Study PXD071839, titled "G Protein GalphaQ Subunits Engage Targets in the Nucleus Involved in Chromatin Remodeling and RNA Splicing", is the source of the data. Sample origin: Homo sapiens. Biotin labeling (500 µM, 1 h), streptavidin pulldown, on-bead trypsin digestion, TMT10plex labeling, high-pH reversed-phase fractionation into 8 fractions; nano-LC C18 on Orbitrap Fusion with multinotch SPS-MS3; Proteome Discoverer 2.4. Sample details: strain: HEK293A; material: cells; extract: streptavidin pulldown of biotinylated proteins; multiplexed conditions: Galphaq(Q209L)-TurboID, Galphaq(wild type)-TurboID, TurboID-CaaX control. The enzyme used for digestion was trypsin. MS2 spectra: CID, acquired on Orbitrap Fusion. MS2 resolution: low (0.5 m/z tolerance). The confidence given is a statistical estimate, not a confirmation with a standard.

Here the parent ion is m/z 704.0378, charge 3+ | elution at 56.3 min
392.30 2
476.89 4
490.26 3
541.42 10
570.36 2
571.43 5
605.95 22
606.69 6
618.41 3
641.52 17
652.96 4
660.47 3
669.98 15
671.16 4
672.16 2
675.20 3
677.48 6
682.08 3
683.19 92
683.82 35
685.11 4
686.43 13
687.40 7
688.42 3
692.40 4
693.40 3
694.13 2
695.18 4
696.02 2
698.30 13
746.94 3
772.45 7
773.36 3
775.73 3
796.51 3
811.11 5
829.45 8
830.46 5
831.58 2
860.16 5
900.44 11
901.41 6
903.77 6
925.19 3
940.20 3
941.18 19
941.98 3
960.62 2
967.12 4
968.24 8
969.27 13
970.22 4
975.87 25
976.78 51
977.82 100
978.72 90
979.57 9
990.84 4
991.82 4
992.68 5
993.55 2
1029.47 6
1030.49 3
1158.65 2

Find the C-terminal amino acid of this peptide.
R = arginine.

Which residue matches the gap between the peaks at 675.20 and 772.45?
Between the peaks lies a gap of 97.25, matching proline (P), for which the residue mass is 97.05.

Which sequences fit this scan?
- (tmtpro)-SGAK(tmtpro)EEAGPGGAGGGGSR	firm

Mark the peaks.
b1 (392.30), y6 (490.26), b5^2 (541.42), b6^2 (605.95), y8 (618.41), b7^2 (641.52), b8^2 (669.98), y9 (675.20), parent-18^3 (698.30), b10^2 (746.94), y10 (772.45), y10+i (773.36), b12^2 (811.11), y11 (829.45), y11+i (830.46), y12 (900.44), y12+i (901.41), b16^2 (925.19), y13 (1029.47), y13+i (1030.49), y14 (1158.65)

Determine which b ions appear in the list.
b1, b5, b6, b7, b8, b10, b12 and b16.

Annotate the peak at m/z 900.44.
m/z 900.44 represents y12, namely the last 12 residues (AGPGGAGGGGSR), charge 1+.